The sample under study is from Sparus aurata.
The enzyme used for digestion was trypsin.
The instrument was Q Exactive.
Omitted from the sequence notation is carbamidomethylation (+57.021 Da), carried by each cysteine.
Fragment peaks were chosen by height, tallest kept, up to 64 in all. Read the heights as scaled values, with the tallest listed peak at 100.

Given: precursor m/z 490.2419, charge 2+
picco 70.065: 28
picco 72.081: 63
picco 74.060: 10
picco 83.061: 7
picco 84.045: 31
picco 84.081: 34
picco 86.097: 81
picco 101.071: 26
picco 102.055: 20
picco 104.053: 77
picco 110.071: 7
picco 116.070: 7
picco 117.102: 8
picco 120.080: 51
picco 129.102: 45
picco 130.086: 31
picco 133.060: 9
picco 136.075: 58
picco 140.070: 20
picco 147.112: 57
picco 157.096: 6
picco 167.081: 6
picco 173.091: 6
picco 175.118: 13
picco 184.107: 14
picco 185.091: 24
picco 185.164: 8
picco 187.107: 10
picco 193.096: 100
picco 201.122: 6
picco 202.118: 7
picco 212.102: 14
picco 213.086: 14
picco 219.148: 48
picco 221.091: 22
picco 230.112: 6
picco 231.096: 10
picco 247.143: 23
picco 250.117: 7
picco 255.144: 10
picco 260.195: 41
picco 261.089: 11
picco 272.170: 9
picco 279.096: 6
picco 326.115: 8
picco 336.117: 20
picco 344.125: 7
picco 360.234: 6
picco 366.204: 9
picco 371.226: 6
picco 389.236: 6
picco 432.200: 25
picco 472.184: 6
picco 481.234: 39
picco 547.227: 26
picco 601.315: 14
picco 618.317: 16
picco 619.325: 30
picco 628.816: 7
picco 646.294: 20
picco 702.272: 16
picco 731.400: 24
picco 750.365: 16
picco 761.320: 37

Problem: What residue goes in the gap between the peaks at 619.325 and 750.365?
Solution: A residue mass of 131.040, that of methionine (M), matches the observed gap of 131.040.

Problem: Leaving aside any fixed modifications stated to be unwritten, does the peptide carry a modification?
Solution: No.

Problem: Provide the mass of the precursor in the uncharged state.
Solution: 978.469 Da, where the mass equals 2 times (m/z − 1.00728).

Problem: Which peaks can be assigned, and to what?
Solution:
y(1): 147.112
y(2): 260.195
y(3): 389.236
y(5): 619.325
y(6): 750.365
b(2): 230.112
y(1)-H2O: 129.102
y(1)-NH3: 130.086
y(3)-H2O: 371.226
y(5)-H2O: 601.315
b(2)-H2O: 212.102
b(2)-NH3: 213.086
b(3)-NH3: 344.125
b(4)-H2O: 472.184
b(6)-H2O: 702.272
a(1): 101.071
a(2): 202.118
p-H2O^2: 481.234
immonium T: 74.060
immonium E-H2O: 84.045
immonium K-NH3: 84.081
immonium L/I: 86.097
immonium E: 102.055
immonium M: 104.053

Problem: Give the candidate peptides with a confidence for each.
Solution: QTMETELK
Confidence: almost certain, 99%
Likely interfering peptide: GYDVDCPR/2 at m/z 491.21, with y(1) 175.118, b(2) 221.091, y(2) 272.170, b(3) 336.117, y(3) 432.200, y(4) 547.227, y(5) 646.294, y(6) 761.320